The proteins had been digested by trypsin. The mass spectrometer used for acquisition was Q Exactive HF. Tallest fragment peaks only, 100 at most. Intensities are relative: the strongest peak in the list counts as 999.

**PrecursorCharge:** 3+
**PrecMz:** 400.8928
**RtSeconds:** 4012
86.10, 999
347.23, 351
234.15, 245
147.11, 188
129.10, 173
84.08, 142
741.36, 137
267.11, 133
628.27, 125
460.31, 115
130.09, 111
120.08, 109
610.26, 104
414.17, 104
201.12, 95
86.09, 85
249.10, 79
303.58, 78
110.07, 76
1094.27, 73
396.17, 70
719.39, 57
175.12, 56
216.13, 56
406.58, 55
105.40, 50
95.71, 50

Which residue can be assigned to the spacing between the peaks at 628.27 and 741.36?
Peak-to-peak difference 113.09; matches leucine or isoleucine (L/I), residue mass 113.08.

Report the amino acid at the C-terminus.
Lysine (K)

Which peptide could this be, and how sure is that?
EHFVDLLLSK
Chance of being right: 0.99

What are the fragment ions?
147.11 = y1+ +K, 234.15 = y2+ +S, 347.23 = y3+ +L, 460.31 = y4+ +L, 267.11 = b2+ +EH, 414.17 = b3+ +F, 628.27 = b5+ +VD, 741.36 = b6+ +L, 129.10 = y1-H2O+, 130.09 = y1-NH3+, 216.13 = y2-H2O+, 249.10 = b2-H2O+, 396.17 = b3-H2O+, 610.26 = b5-H2O+, 201.12 = int(LS), 84.08 = imm K-NH3, 86.10 = imm L/I, 110.07 = imm H, 120.08 = imm F

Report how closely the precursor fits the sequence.
Calc. m/z 400.8923, error +1.3 ppm.